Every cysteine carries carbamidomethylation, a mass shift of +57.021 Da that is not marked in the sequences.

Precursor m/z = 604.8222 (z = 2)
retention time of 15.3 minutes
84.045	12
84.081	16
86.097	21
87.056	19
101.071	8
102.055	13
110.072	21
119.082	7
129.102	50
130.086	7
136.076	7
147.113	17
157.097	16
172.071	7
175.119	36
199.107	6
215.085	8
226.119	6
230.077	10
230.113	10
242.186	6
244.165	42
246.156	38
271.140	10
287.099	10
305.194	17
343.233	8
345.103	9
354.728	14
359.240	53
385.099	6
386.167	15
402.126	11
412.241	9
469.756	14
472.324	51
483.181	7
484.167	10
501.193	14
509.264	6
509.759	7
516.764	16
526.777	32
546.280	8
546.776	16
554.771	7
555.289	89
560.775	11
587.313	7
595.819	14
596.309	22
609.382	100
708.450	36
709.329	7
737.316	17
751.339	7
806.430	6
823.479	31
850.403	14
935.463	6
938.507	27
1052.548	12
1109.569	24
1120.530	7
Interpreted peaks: 86.097 imm. L/I, 87.056 imm. N, 110.072 imm. H, 129.102 a2, 157.097 b2, 172.071 int(GN), 175.119 y1, 230.077 int(ND), 246.156 y2, 271.140 b3, 287.099 int(GND), 305.194 y5^2, 345.103 int(NDD), 354.728 y6^2, 359.240 y3, 386.167 b4, 402.126 int(GNDD), 412.241 y7^2, 469.756 y8^2, 472.324 y4, 483.181 b5-18, 484.167 b5-17, 501.193 b5, 526.777 y9^2, 546.280 y10-18^2, 546.776 y10-17^2, 555.289 y10^2, 595.819 prec-18^2, 596.309 prec-17^2, 609.382 y5, 708.450 y6, 709.329 a7, 737.316 b7, 823.479 y7, 850.403 b8, 938.507 y8, 1052.548 y9, 1109.569 y10
Peptide candidates:
1) VGNDDVHIIAR (99%)
Theoretical neutral mass: 1207.6309 Da | Mass error: -0.9 ppm | Intensity explained: 78% | Backbone bonds with an ion: 10 of 10 | From protein: E3 ubiquitin-protein ligase HUWE1 (HUWE1, Q7Z6Z7) | Residues: 2608-2618 | Taxon: Homo sapiens

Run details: Organism: Homo sapiens. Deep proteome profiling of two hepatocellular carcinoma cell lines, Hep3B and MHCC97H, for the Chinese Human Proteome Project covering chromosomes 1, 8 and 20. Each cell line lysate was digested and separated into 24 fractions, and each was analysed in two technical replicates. Sample conditions: run type: fraction series; strain: Hep3B; material: cells; health: hepatocellular carcinoma; method: Q Exactive, data-dependent LC-MS/MS; fraction: fraction 22. Fragmentation was done with HCD.